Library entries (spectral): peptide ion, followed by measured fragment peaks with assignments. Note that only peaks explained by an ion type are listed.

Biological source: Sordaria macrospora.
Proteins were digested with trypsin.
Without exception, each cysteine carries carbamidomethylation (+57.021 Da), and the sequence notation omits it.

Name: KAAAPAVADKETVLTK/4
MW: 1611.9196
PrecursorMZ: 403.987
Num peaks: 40
129.102 58 y(1)-H2O
130.086 14 y(1)-NH3
141.102 5 AP-CO internal
143.118 13 AV-CO internal
147.112 23 y(1)
169.097 8 AP internal
171.113 7 AV internal
183.112 4 b(2)-NH3
220.136 8 b(5)++
230.150 6 y(2)-H2O
240.134 5 AAP internal
244.129 5 DK internal
248.160 28 y(2)
271.175 6 b(3)
311.170 5 AAAP internal
314.216 7 a(4)
315.166 6 ADK internal
325.186 5 b(4)-NH3
342.213 100 b(4)
361.243 16 y(3)
373.172 11 DKE internal
409.754 10 y(7)++
439.265 9 b(5)
444.207 5 ADKE internal
460.309 5 y(4)
482.305 8 a(6)
492.293 5 b(6)-H2O
493.279 3 b(6)-NH3
493.777 5 y(9)-H2O++
502.784 27 y(9)++
510.302 62 b(6)
561.360 13 y(5)
609.372 4 b(7)
672.394 4 y(6)-H2O
690.401 26 y(6)
818.493 10 y(7)
933.522 31 y(8)
1004.558 5 y(9)
1103.629 17 y(10)
1174.658 9 y(11)
Confidence: 99%

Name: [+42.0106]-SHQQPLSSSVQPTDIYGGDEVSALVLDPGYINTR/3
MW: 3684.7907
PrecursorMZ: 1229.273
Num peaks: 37
314.134 3 PTD internal
390.209 3 y(3)
395.166 3 b(3)
427.220 2 PTDI internal
503.292 4 y(4)
523.227 17 b(4)
538.254 2 b(10)-H2O++
590.281 2 PTDIY internal
666.356 1 y(5)
723.383 1 y(6)
733.362 7 b(6)
802.388 2 b(7)-H2O
803.400 4 y(7)-NH3
820.432 100 y(7)
889.415 2 b(8)-H2O
907.432 2 b(8)
935.458 22 y(8)
976.449 4 b(9)-H2O
994.458 2 b(9)
1048.541 20 y(9)
1075.517 10 b(10)-H2O
1093.524 8 b(10)
1147.612 16 y(10)
1203.568 2 b(11)-H2O
1221.588 44 b(11)
1260.695 8 y(11)
1319.630 2 b(25)++
1331.735 2 y(12)
1332.728 3 y(12) M+1
1418.756 8 y(13)
1517.818 2 y(14)
1534.716 4 b(14)
1647.792 13 b(15)
1810.883 2 b(16)
1867.875 1 b(17)
1875.950 1 y(18)
2168.974 1 b(20)
Confidence: 99%

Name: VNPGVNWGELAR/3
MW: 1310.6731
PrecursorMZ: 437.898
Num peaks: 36
102.055 6 imm. E
127.087 6 PG-CO internal
155.081 26 PG internal
159.077 3 GE-CO internal
159.091 54 imm. W
175.119 21 y(1)
187.071 4 GE internal
197.092 16 b(2)-NH3
214.119 26 b(2)
229.130 6 y(2)-NH3
246.156 16 y(2)
254.150 14 PGV internal
269.124 3 NPG internal
300.156 3 GEL internal
340.197 6 a(4)
342.211 3 y(3)-NH3
351.167 8 b(4)-NH3
357.682 4 y(6)-NH3++
359.240 42 y(3)
368.193 32 b(4)
467.260 5 b(5)
470.275 3 y(4)-H2O
488.284 32 y(4)
527.292 4 y(5)-H2O
541.273 8 y(10)-NH3++
545.305 100 y(5)
549.787 7 y(10)++
554.271 4 PGVNW internal
564.280 5 b(6)-NH3
581.303 5 b(6)
731.384 26 y(6)
828.402 5 y(7)-NH3
845.425 21 y(7)
944.492 7 y(8)
984.483 7 y(9)-NH3
1001.519 15 y(9)
Confidence: 99%

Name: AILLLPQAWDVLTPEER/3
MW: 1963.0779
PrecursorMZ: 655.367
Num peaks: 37
159.091 19 imm. W
175.119 14 y(1)
185.128 46 b(2)
198.124 6 PQ-CO internal
199.180 9 IL-CO internal
215.137 2 LT internal
226.118 38 PQ internal
227.175 20 IL internal
297.155 29 PQA internal
298.212 71 b(3)
304.161 25 y(2)
339.202 2 LPQ internal
340.258 7 ILL internal
373.148 3 AWD internal
383.301 12 a(4)
410.237 5 LPQA internal
411.296 54 b(4)
433.203 3 y(3)
483.234 11 PQAW internal
496.384 5 a(5)
513.230 11 y(4)-NH3
524.381 15 b(5)
530.254 100 y(4)
598.263 48 PQAWD internal
631.303 72 y(5)
697.326 10 PQAWDV internal
720.853 3 y(12)++
726.380 3 y(6)-H2O
744.387 69 y(6)
820.523 4 b(8)
825.441 4 y(7)-H2O
843.455 40 y(7)
958.482 45 y(8)
1144.562 20 y(9)
1198.572 3 y(10)-NH3
1215.602 28 y(10)
1440.710 2 y(12)
Confidence: 99%

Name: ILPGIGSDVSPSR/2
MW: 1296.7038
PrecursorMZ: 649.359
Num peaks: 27
127.086 2 PG-CO internal
143.118 2 GI-CO internal
155.081 23 PG internal
171.112 2 GI internal
175.119 3 y(1)
199.180 16 a(2)
227.175 7 b(2)
268.165 12 LPG internal
325.187 4 PGIG internal
342.177 2 y(3)-NH3
359.203 5 y(3)
381.249 2 b(4)
412.218 1 PGIGS internal
446.236 9 y(4)
450.233 1 y(9)-H2O++
459.240 2 y(9)++
478.742 1 y(10)-H2O++
536.276 100 y(11)++
545.304 16 y(5)
592.817 3 y(12)++
660.329 7 y(6)
747.362 12 y(7)
786.373 2 y(8)-H2O
804.385 56 y(8)
917.469 16 y(9)
974.491 28 y(10)
1071.542 38 y(11)
Confidence: 99%

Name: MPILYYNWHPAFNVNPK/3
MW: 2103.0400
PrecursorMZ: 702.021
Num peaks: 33
147.111 4 y(1)
159.092 6 imm. W
183.149 36 PI-CO internal
199.181 3 IL-CO internal
201.105 10 a(2)
211.145 23 PI internal
226.154 9 y(2)-H2O
227.176 4 IL internal
229.100 8 b(2)
244.166 30 y(2)
249.159 4 LY-CO internal
277.155 3 LY internal
299.136 3 YY-CO internal
324.229 16 PIL internal
327.131 3 YY internal
341.182 3 y(3)-NH3
342.185 38 b(3)
358.211 11 y(3)
430.208 3 PAFN internal
441.174 3 YYN internal
443.745 2 y(8)++
529.275 3 PAFNV internal
554.260 3 LYYN internal
643.318 11 PAFNVN internal
718.384 6 y(6)
789.422 4 y(7)
869.458 3 y(8)-NH3
881.932 5 y(14)++
886.477 100 y(8)
1023.533 21 y(9)
1209.628 3 y(10)
1306.621 3 y(11)-NH3
1323.645 5 y(11)
Confidence: 99%